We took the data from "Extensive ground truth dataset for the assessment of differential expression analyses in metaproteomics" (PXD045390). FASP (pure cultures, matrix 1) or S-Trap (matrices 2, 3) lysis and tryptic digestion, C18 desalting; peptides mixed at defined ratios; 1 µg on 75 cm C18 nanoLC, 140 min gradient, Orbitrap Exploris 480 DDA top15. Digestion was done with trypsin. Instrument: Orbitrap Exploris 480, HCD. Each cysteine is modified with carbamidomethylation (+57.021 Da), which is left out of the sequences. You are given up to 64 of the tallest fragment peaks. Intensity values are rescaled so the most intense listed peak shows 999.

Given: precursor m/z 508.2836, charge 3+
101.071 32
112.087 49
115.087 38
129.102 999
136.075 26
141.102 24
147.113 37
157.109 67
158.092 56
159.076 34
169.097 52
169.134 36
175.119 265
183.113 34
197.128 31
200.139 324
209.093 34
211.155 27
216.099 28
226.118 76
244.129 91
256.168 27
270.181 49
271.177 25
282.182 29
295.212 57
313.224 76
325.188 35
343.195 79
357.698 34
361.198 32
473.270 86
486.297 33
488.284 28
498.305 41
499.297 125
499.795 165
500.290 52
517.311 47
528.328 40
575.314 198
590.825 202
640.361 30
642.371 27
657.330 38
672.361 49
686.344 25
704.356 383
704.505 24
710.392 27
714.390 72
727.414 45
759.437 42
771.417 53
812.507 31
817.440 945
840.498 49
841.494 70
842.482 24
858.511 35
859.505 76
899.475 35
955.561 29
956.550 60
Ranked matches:
  N[Deamidated]KVPALQENPQKR (prob. 99%)
Modifications: deamidation on N1
Theoretical neutral mass: 1521.8263 Da
Error: +1.7 ppm
Explained intensity: 19%
Backbone bonds with an ion: 7 of 12
Measured neutral mass: 1521.829 Da
Order not fixed by the main ion series: N1-K2, P4-L6, P10-K12
Assignments:
101.071,Imm-Q
112.087,Imm-R-NH3
157.109,y1-H2O
158.092,y1-NH3
175.119,y1
226.118,b2-H2O
244.129,b2
325.188,b3-H2O
343.195,b3
528.328,y4
590.825,y10 2+
640.361,y11 2+
642.371,y5
771.417,y6
899.475,y7